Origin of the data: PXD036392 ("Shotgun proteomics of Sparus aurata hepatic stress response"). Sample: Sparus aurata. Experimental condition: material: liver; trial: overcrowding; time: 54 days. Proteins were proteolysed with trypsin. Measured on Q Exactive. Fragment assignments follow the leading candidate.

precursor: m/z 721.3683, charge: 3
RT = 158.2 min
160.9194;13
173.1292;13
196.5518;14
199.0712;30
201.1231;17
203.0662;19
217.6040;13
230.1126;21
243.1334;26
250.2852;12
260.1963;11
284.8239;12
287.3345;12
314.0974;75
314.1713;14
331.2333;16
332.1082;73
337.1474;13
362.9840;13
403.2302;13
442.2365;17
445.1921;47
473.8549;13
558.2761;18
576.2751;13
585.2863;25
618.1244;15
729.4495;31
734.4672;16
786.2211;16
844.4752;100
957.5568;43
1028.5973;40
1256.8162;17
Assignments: int IS-CO 173.1292, int IS 201.1231, b2 203.0662, int TQ 230.1126, int EI 243.1334, y2 260.1963, b3-H2O 314.0974, int LEA 314.1713, y3 331.2333, b3 332.1082, b4 445.1921, b5 558.2761, y7 729.4495, y8 844.4752, y9 957.5568, y10 1028.5973
Potential peptides: {"DSEIISEMTQAIDGVLEALK": "high, 99%"}
Modifications: none
Elemental formula: C92H156N22O35S
Monoisotopic mass: 2161.0824 Da
Precursor error: +0.3 ppm
Intensity explained: 67%
Bond coverage: 10 of 19
From protein: Apolipoprotein B (APOB, A0A671VIR8)
Residues: 2521-2540
Organism: Sparus aurata
Neutral mass: 2161.083 Da
Stretches of unproven order: D1-S2, S6-Q10, G14-E17, L19-K20